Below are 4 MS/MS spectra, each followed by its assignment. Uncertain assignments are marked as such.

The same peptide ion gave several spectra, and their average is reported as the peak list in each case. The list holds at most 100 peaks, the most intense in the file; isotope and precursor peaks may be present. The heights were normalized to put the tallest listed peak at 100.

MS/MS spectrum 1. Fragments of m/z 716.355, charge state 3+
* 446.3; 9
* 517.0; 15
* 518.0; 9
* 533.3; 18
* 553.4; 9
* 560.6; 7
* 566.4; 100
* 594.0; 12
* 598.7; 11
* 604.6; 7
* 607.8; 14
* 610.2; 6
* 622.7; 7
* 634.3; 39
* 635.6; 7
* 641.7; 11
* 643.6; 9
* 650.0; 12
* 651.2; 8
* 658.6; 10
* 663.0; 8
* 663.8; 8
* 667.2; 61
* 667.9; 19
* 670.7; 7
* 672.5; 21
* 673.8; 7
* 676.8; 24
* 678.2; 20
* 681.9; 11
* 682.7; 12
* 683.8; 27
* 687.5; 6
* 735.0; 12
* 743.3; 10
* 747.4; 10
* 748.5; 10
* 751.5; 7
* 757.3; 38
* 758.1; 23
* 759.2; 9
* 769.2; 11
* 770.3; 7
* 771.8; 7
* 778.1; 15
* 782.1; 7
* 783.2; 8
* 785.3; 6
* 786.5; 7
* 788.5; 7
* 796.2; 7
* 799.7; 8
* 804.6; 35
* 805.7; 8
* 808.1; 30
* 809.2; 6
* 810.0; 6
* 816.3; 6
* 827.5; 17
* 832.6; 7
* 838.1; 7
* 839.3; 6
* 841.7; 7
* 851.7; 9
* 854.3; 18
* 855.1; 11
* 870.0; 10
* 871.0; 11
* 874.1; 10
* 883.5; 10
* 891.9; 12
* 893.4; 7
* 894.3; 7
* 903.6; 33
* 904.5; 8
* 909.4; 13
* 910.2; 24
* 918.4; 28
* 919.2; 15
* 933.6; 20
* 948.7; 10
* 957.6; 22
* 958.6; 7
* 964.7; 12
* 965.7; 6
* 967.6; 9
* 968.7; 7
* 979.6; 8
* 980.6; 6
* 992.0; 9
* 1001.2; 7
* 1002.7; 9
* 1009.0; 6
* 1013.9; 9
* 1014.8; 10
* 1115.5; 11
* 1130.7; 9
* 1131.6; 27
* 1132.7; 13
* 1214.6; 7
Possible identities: {"GATEIDHEDFVEGITSVLSK": 0.99}
Molecular formula: C93H147N23O35
Fragment assignments: y4 = 446.3; y10++ = 517.0; y5 = 533.3; b11++ = 607.8; y6 = 634.3; b12++ = 672.5; y7 = 747.4; b14++ = 757.3; y8-H2O = 786.5; y8 = 804.6; y8 isotope = 805.7; b15++ = 808.1; b16++ = 851.7; y9 = 933.6; b18++ = 957.6; b10 = 1115.5; b11 = 1214.6

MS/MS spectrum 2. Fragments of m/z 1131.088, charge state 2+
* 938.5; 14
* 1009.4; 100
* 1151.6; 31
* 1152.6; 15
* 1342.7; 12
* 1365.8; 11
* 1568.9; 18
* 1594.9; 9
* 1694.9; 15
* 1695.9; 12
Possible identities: {"IIPDKTNNTLTIEDSGIGMTK": 0.60}
Fragment assignments: y19-H2O++ = 1009.4; y11 = 1151.6; y11 isotope = 1152.6; y13 = 1365.8; b14 = 1568.9; y16 = 1694.9

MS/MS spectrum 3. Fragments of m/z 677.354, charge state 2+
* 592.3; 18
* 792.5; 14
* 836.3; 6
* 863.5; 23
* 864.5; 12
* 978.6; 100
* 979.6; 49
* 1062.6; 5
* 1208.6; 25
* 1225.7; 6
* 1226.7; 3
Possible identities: {"IRYESITDTQK": 0.90}
Molecular formula: C58H96N16O21
Fragment assignments: y5 = 592.3; y7 = 792.5; b7 = 863.5; b7 isotope = 864.5; b8 = 978.6; b8 isotope = 979.6; b9-NH3 = 1062.6

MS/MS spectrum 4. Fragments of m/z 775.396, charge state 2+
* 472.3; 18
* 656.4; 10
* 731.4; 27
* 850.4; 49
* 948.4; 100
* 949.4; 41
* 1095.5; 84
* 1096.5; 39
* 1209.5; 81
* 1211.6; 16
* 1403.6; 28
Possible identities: {"GVAINFVTNDDKEK": 0.90}
Molecular formula: C67H108N18O24
Fragment assignments: y6-NH3 = 731.4; y8 = 948.4; y8 isotope = 949.4; y9 = 1095.5; y9 isotope = 1096.5; y10 = 1209.5; b13 = 1403.6

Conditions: The sample derives from Plasmodium falciparum. For these spectra the fragmentation method was CID. Fragments were measured at unit resolution, so match them within 0.5 m/z.